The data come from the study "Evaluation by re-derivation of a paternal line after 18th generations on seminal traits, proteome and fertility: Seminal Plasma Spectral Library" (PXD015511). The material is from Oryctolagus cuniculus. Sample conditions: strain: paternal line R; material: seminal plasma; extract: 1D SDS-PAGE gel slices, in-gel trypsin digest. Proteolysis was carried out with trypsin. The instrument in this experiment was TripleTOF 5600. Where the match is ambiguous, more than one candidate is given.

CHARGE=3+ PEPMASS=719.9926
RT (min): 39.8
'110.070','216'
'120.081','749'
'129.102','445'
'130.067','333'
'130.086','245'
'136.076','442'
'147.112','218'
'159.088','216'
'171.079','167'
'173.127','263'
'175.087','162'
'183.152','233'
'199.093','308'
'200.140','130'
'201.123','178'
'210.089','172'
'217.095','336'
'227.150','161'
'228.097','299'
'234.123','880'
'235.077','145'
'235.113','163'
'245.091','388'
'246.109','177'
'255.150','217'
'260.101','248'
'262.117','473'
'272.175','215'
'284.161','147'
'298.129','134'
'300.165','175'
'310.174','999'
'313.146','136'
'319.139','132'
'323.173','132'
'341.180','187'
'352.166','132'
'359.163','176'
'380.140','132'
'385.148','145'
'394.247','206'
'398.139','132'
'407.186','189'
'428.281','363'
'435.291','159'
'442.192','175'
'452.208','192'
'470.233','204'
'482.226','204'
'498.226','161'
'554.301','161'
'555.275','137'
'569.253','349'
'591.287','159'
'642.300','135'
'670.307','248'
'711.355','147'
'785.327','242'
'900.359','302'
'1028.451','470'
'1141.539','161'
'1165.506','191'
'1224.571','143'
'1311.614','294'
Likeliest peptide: NFGTSLYSM(+15.99)IKDDTSGDYK, probability 99%
Modified residues: oxidation on M9
Mass error: -0.6 ppm
Explained intensity: 52%
Protein match: Annexin (ANXA5, G1TED6)
Location: 291-309
Organism: Oryctolagus cuniculus
Precursor neutral mass: 2156.956 Da
Residues whose order the peaks leave open: N1-F2, T4-M9, G16-D17
Marked peaks:
'110.070','216' "n/a"
'120.081','749' "imm. F"
'129.102','445' "y1-H2O"
'130.067','333' "n/a"
'130.086','245' "y1-NH3"
'136.076','442' "imm. Y"
'147.112','218' "y1"
'159.088','216' "n/a"
'171.079','167' "n/a"
'173.127','263' "int. SL-CO"
'175.087','162' "n/a"
'183.152','233' "n/a"
'199.093','308' "n/a"
'200.140','130' "n/a"
'201.123','178' "int. SL"
'210.089','172' "n/a"
'217.095','336' "n/a"
'227.150','161' "n/a"
'228.097','299' "int. GTS-H2O"
'234.123','880' "a2"
'235.077','145' "n/a"
'235.113','163' "n/a"
'245.091','388' "b2-NH3"
'246.109','177' "int. GTS"
'255.150','217' "n/a"
'260.101','248' "n/a"
'262.117','473' "b2"
'272.175','215' "n/a"
'284.161','147' "n/a"
'298.129','134' "n/a"
'300.165','175' "n/a"
'310.174','999' "y2"
'313.146','136' "n/a"
'319.139','132' "b3"
'323.173','132' "n/a"
'341.180','187' "n/a"
'352.166','132' "n/a"
'359.163','176' "n/a"
'380.140','132' "n/a"
'385.148','145' "n/a"
'394.247','206' "n/a"
'398.139','132' "int. YSM(+15.99)"
'407.186','189' "y3-H2O"
'428.281','363' "n/a"
'435.291','159' "n/a"
'442.192','175' "n/a"
'452.208','192' "n/a"
'470.233','204' "n/a"
'482.226','204' "y4"
'498.226','161' "n/a"
'554.301','161' "n/a"
'555.275','137' "n/a"
'569.253','349' "y5"
'591.287','159' "n/a"
'642.300','135' "n/a"
'670.307','248' "y6"
'711.355','147' "n/a"
'785.327','242' "y7"
'900.359','302' "y8"
'1028.451','470' "y9"
'1141.539','161' "y10"
'1165.506','191' "n/a"
'1224.571','143' "y11-CH4SO"
'1311.614','294' "n/a"